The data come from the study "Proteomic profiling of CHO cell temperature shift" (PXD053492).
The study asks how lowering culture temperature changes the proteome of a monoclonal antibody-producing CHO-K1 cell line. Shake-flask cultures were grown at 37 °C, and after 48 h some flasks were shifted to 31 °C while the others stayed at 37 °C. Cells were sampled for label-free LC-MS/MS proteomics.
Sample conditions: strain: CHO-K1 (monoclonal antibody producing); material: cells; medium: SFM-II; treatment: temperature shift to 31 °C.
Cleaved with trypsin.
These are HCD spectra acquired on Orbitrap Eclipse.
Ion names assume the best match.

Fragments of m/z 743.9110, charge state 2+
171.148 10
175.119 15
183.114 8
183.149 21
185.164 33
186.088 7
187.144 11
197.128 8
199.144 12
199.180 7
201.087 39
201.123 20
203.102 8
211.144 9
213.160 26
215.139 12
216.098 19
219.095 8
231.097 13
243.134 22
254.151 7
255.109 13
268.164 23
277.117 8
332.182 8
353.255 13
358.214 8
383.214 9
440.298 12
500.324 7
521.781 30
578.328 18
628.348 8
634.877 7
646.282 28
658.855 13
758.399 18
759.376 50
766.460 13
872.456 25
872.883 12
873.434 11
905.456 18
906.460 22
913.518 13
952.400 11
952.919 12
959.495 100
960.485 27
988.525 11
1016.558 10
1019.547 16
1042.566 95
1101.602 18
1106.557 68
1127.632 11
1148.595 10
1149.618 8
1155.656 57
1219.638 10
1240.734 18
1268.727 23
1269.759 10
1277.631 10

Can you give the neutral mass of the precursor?
By the relation M = (m/z − 1.00728) × 2, M is 1485.807 Da.

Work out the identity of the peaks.
201.09 y2-H2O, 219.10 y2, 332.18 y3, 440.30 b4, 521.78 b10 2+, 578.33 b11 2+, 634.88 b12 2+, 658.86 y12 2+, 766.46 b8, 913.52 b9, 1042.57 b10, 1155.66 b11, 1240.73 a12, 1268.73 b12

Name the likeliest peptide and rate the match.
GIIRPGTAFELLEA [0.99]

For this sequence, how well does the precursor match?
Calculation gives m/z 743.9168, hence an error of -7.9 ppm.